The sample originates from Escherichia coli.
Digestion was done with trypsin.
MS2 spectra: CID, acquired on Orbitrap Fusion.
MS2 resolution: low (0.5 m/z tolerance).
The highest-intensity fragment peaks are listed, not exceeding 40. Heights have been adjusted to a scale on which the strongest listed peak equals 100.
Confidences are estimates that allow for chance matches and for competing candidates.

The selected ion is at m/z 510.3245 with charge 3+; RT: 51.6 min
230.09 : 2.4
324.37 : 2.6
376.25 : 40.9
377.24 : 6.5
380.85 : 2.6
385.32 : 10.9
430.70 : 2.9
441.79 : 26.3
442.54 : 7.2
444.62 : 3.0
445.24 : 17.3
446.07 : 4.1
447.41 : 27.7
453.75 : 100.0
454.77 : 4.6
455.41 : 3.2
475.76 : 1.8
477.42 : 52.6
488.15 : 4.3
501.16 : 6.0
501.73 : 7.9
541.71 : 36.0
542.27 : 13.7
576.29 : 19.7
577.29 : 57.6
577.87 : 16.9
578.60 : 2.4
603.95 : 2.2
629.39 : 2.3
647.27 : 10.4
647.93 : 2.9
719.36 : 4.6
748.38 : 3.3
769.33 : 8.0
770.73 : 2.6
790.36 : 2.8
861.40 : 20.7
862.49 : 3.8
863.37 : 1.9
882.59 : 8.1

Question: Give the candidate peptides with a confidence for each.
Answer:
1) [TMT6plex]-QGVAAIIAEAK[TMT6plex]	99%

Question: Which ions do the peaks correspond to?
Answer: 376.25 [y1 +K[TMT6plex]], 447.41 [y2 +A], 576.29 [y3 +E], 647.27 [y4 +A], 324.37 [y4^2+], 380.85 [y5^2+ +I], 769.33 [b6], 385.32 [b6^2+], 882.59 [b7 +I], 441.79 [b7^2+], 477.42 [b8^2+ +A], 541.71 [b9^2+ +E], 577.29 [b10^2+ +A], 629.39 [y4-18], 377.24 [y1 M+1]

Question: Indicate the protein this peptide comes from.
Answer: UDP-N-acetylmuramoyl-L-alanyl-D-glutamate--2,6-diaminopimelate ligase (murE, Q8X9Z2), residues 58 to 68.

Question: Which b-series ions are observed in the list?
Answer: b6, b7, b8, b9 and b10.

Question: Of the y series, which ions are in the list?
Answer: y1, y2, y3, y4 and y5.